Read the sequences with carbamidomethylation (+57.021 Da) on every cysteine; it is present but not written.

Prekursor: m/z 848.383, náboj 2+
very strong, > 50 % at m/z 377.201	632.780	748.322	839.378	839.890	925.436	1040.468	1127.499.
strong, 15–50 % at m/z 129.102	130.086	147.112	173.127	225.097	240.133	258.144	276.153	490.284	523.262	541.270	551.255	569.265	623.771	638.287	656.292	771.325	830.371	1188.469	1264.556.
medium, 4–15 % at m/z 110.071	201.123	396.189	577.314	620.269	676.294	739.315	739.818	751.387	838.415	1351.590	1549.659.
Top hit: SLGSSHSN[Deamidated]SSSSSLTEK
Confidence in the match: 99%
Molecular formula: C66H110N20O32
Theoretical neutral mass: 1694.7595 Da
Order not shown by the fragments: S1-L2
Annotation:
imm(H): 110.071
y1-H2O: 129.102
y1-NH3: 130.086
y1: 147.112
a2: 173.127
b2: 201.123
internal SH: 225.097
b3-H2O: 240.133
b3: 258.144
y2: 276.153
y3: 377.201
y4: 490.284
a6: 541.270
b6-H2O: 551.255
b6: 569.265
y5: 577.314
y12-H2O++: 623.771
y12++: 632.780
b7-H2O: 638.287
b7: 656.292
y13++: 676.294
y15-H2O++: 739.315
y15-NH3++: 739.818
y15++: 748.322
y7: 751.387
b8: 771.325
y8: 838.415
prec-H2O++: 839.378
y9: 925.436
y10: 1040.468
y11: 1127.499
b13-H2O: 1188.469
y12: 1264.556
y13: 1351.590
b16: 1549.659

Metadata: Sample from Homo sapiens. Enzyme: trypsin. Method used for fragmentation: HCD.